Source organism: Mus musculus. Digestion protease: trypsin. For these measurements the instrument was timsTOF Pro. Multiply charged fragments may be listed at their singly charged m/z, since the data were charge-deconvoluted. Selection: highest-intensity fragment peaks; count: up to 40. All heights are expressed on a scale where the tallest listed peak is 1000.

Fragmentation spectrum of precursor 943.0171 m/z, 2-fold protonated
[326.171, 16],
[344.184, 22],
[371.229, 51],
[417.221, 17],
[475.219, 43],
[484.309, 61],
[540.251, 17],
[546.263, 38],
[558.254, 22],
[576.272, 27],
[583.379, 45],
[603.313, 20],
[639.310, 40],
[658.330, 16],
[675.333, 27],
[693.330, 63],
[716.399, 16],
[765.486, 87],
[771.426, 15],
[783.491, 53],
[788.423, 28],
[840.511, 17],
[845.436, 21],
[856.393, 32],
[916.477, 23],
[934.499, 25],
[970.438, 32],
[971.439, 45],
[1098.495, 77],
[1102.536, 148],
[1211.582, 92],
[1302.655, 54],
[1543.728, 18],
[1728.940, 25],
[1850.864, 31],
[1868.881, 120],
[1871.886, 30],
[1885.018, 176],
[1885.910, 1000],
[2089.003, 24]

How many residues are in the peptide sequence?
18 residues in total.

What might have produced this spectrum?
GVK(+86.04)LVSIGAEEIVDGNAK (prob. 90%)

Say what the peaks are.
371.23 → b3
484.31 → b4
583.38 → b5
603.31 → y6
716.40 → y7
765.49 → b7-H2O
783.49 → b7
840.51 → b8
845.44 → y8
934.50 → prec-NH3(2+)
1102.54 → y11
1302.66 → y13
1728.94 → y16
1885.02 → prec

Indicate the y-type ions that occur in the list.
y6, y7, y8, y11, y13 and y16.

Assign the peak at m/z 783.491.
Ion b7 is the peak at m/z 783.491: the first 7 residues (GVKLVSI), charge 1+.